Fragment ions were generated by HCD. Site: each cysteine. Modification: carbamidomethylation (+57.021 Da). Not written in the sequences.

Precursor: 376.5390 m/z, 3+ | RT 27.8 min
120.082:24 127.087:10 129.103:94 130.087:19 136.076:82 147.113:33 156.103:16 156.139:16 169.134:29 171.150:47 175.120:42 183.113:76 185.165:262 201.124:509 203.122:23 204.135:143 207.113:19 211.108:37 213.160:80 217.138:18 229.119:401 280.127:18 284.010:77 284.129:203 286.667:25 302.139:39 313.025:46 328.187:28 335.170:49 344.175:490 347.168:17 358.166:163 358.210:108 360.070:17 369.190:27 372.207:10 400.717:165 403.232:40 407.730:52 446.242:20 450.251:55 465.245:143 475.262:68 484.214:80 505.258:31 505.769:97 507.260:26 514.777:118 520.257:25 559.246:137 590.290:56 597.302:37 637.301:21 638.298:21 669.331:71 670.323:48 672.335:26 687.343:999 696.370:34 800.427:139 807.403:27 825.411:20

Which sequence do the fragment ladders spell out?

With a charge of 3+, the precursor at m/z 376.5390 amounts to 1126.595 Da as a neutral molecule.

Series: y; read from: C-terminus; start: water plus a proton (19.018):
y1 147.113: +128.095 = K
y2 204.135: +57.022 = G
y4 475.262: +271.127 = a gap consistent with D + R
y5 590.290: +115.028 = D
y6 687.343: +97.053 = P
y7 800.427: +113.084 = L/I
Last y ion to whole peptide (MH+): 327.18 = an open gap

Take a proton (1.007) as the start and read the b series from the N-terminus:
b2 229.119: +228.112 = a gap consistent with D + L/I, or E + V, or M + P
b3 328.187: +99.068 = V

Combined: <228.112>VLPD<271.127>GK. These steps give only the mass of each gap. L = Leu or Ile.

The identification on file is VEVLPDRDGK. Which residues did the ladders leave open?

VE weighs 228.111, for the gap of 228.112.
RD weighs 271.128, for the gap of 271.127.
The whole peptide comes to 1126.598 Da, against 1126.595 measured.

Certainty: very high, 99%
Peak annotations: 129.103 y1-H2O+, 130.087 y1-NH3+, 147.113 y1+, 185.165 VL-CO internal, 201.124 a2+, 204.135 y2+, 211.108 b2-H2O+, 213.160 VL internal, 229.119 b2+, 302.139 y3-NH3+, 328.187 b3+, 335.170 y6-H2O++, 344.175 y6++, 369.190 PDR internal, 400.717 y7++, 450.251 y8++, 475.262 y4+, 484.214 PDRD internal, 505.769 y9-H2O++, 514.777 y9++, 590.290 y5+, 669.331 y6-H2O+, 687.343 y6+, 800.427 y7+